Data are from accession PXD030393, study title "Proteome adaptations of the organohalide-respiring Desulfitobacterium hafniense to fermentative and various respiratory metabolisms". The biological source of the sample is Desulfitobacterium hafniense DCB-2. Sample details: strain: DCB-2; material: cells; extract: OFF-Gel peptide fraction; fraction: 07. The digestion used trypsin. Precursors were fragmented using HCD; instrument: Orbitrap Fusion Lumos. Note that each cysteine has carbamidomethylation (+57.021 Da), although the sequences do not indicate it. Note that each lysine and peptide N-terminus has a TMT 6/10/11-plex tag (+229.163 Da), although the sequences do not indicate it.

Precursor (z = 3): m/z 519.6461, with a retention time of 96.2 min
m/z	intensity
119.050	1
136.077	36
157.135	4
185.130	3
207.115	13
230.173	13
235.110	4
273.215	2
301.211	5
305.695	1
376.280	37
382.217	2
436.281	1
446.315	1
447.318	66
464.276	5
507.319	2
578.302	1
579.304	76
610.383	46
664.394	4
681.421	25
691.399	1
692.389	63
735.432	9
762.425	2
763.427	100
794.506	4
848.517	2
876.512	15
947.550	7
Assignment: AYDLALAYAK
Probability correct: 99%
Other contenders: none close
Modified residues: only the fixed ones
Calculated monoisotopic mass: 1555.9016 Da
Error: +9.6 ppm
Intensity explained: 98%
Bonds covered: 9 of 9
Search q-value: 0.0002
From protein: Ketol-acid reductoisomerase (NADP(+)) (ilvC, B8FU98)
Species: Desulfitobacterium hafniense
Neutral mass: 1555.916 Da
Fragment ions:
763.427	b5
579.304	b3
447.318	y2
692.389	b4
610.383	y3
376.280	y1
136.077	Y immonium
681.421	y4
876.512	b6
230.173	tag ion
207.115	internal AY-CO
735.432	a5
947.550	b7
301.211	b1
464.276	b2
664.394	y4-NH3
235.110	internal AY
794.506	y5
157.135	internal LA-CO
185.130	internal LA
848.517	y6-NH3
273.215	a1
436.281	a2
305.695	y3++